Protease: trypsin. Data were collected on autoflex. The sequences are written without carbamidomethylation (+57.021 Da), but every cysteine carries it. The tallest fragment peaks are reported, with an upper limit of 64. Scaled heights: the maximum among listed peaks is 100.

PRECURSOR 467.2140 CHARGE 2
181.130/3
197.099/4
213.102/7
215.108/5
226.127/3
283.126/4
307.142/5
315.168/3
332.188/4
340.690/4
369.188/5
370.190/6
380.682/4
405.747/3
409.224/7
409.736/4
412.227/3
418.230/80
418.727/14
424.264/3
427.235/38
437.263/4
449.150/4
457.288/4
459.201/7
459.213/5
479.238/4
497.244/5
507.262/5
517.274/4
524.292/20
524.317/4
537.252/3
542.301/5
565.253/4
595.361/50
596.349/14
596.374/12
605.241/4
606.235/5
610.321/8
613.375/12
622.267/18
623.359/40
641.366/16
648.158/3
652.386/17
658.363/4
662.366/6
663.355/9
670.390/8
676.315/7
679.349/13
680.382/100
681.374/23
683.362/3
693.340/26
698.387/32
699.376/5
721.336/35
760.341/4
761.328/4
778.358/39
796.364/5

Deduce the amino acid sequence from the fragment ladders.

From precursor m/z 467.2140 and charge 2+, the neutral mass comes to 932.413 Da.

y series from the C-terminal end, starting value H2O + H+ (19.018):
y2 213.102: +194.084 = a gap consistent with G + H
y? 369.188: +156.086 = a gap consistent with R, or G + V
y? 497.244: +128.056 = Q
y? 610.321: +113.077 = L/I
What remains between the final y ion and the whole peptide (MH+)? 323.10 = a gap consistent with C(+57.02) + Y

The b ladder begins at 1.007 (a proton) and is read from the N-terminus:
b? 565.253: +564.246 = an unread stretch
b? 622.267: +57.014 = G
b? 721.336: +99.069 = V
b? 778.358: +57.022 = G
From: last b ion; to: whole peptide (MH+ - H2O); difference: 137.05 = H

Together the steps give [gap 323.10]LQGVGH, with each open stretch written as its mass. L is written for L/I.

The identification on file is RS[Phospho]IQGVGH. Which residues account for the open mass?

Gap 323.10 -> RS[Phospho] (323.099)
Peptide mass: 932.423 Da (calculated).

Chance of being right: 0.99
Assignments:
213.10 → y2
369.19 → y4
497.24 → y5
610.32 → y6
565.25 → b4
283.13 → b4(2+)
622.27 → b5
721.34 → b6
778.36 → b7
679.35 → y7-H3PO4
226.13 → b2-H3PO4
524.29 → b5-H3PO4
605.24 → b5-NH3
623.36 → b6-H3PO4
680.38 → b7-H3PO4
760.34 → b7-H2O
761.33 → b7-NH3
340.69 → b7-H3PO4(2+)
380.68 → b7-H2O(2+)
537.25 → a4
693.34 → a6
418.23 → precursor-H3PO4(2+)